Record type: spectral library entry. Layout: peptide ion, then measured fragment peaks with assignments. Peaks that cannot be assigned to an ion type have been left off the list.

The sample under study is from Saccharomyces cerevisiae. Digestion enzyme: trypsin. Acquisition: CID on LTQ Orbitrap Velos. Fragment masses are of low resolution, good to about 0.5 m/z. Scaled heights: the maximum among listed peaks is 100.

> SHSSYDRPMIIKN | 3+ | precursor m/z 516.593
225.08	29	b2
487.35	34	y4
575.42	8	y9 2+
587.80	24	b10 2+
618.96	39	y10 2+
635.46	33	b11-H2O 2+
644.18	50	b11 2+
662.46	100	y11 2+
699.53	14	b12-H2O 2+
708.29	15	b12 2+
Reliability: 99%